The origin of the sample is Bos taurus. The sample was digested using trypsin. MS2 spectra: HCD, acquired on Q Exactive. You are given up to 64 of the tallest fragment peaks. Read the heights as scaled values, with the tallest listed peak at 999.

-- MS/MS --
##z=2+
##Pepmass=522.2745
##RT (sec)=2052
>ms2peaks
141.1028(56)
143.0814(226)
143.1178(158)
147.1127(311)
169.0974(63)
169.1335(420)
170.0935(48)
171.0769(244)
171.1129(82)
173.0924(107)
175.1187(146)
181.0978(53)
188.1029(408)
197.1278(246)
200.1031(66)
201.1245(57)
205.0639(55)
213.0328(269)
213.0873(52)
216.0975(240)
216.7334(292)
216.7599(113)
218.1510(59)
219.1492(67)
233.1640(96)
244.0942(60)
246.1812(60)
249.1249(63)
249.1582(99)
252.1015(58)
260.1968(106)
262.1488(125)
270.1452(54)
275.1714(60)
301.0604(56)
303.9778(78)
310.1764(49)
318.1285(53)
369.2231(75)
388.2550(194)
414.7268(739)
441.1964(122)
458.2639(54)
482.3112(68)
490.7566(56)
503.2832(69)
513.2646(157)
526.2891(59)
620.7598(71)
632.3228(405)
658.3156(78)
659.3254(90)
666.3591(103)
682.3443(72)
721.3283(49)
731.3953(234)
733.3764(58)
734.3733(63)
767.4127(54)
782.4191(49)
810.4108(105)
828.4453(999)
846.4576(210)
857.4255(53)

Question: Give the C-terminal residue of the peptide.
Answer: K (lysine).

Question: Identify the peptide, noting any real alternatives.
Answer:
- NTPVEDLGAK, probability 0.99

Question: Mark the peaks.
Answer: 143.1178 (internal-LG-CO), 147.1127 (y1), 169.1335 (internal-PV-CO), 171.1129 (internal-LG), 188.1029 (a2), 197.1278 (internal-PV), 201.1245 (y2-NH3), 216.0975 (b2), 218.1510 (y2), 275.1714 (y3), 388.2550 (y4), 414.7268 (y8++), 441.1964 (internal-PVED), 503.2832 (y5), 513.2646 (precursor-H2O++), 632.3228 (y6), 731.3953 (y7), 828.4453 (y8)

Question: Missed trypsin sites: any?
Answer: No missed cleavages.

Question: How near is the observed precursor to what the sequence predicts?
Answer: By calculation the m/z is 522.2720, which means an error of +4.7 ppm.

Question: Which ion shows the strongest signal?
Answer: m/z 828.4453 is assigned as y8, that is, the last 8 residues (PVEDLGAK), charge 1+.

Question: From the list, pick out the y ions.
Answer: y1, y2, y3, y4, y5, y6, y7 and y8.